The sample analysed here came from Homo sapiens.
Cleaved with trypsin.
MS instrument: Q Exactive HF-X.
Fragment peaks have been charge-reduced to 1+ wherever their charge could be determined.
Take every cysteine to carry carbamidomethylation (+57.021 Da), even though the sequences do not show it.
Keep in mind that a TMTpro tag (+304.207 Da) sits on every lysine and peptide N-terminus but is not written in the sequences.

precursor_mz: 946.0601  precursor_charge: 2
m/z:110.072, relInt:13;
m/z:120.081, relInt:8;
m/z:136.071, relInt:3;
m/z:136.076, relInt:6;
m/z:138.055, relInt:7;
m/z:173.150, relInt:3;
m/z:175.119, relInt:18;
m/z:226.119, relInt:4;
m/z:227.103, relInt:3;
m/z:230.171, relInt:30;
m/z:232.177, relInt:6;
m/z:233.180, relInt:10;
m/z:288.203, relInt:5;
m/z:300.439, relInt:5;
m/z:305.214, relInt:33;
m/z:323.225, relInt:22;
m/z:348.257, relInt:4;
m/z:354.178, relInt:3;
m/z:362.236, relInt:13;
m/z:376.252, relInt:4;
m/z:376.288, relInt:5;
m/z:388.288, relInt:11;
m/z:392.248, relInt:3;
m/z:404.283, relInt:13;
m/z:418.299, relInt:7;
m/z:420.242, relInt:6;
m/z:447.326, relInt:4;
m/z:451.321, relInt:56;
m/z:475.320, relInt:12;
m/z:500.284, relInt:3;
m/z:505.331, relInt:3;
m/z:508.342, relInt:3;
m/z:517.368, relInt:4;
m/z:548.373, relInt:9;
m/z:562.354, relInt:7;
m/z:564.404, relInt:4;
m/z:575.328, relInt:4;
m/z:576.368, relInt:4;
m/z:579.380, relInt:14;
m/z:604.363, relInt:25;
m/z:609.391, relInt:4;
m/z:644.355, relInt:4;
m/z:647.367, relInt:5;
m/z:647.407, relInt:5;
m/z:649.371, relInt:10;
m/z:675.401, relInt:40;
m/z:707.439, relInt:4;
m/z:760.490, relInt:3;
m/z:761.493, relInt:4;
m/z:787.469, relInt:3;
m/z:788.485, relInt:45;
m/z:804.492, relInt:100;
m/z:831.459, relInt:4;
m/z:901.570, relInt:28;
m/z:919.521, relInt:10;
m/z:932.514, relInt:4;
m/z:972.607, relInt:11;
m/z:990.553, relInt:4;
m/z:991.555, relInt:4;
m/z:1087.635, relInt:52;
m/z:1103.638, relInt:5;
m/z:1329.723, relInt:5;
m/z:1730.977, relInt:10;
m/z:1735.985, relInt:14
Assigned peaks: y1 (451.321); y2 (579.380); y3 (707.439); y4 (804.492); y5 (919.521); y6 (990.553); y7 (1103.638); b1 (362.236); b2 (475.320); b3 (604.363); b4 (675.401); b5 (788.485); b6 (901.570); b7 (972.607); b8 (1087.635); y2-NH3 (562.354); y4-NH3 (787.469); a2 (447.326); a3 (576.368); a4 (647.407); a5 (760.490); PQ internal (226.119); PQQ internal (354.178); whole tag (305.214); y6 isotope (991.555)
Suggested sequence: GLEALLADPQQK
Probability correct: 0.99
Share of listed intensity explained: 63%
Bonds covered: 11 of 11
Organism: Homo sapiens
Residues the ladder does not order: none